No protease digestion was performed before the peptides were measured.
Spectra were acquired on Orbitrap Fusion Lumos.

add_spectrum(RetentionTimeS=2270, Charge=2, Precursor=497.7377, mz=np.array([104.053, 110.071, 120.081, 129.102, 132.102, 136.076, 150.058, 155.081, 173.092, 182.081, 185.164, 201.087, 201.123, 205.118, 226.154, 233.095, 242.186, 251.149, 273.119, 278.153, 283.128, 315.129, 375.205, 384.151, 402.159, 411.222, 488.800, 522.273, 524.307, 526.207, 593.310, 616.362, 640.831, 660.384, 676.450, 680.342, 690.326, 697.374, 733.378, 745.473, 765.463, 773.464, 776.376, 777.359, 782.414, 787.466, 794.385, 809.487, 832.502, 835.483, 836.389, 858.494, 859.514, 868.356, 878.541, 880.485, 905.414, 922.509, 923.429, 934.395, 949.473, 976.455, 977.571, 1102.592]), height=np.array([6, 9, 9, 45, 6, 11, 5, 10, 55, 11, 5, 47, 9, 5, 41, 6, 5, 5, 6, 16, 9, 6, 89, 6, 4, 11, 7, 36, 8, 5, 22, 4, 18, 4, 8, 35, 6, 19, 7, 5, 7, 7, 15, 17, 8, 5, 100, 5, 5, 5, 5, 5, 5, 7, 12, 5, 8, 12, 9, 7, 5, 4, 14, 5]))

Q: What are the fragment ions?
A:
ion	m/z
y1	150.06
y2	278.15
y3	375.21
y4	522.27
y5	593.31
y6	680.34
y7	794.39
y8	923.43
b2	201.09
b3	315.13
b4	402.16
y7-H2O	776.38
y7-NH3	777.36
y8-H2O	905.41
b4-H2O	384.15
a2	173.09
internal PK	226.15
internal NSA	273.12
Imm-M	104.05
Imm-F	120.08

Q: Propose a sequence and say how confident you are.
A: AENSAFPKM [99%]

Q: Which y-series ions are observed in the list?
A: y1, y2, y3, y4, y5, y6, y7 and y8.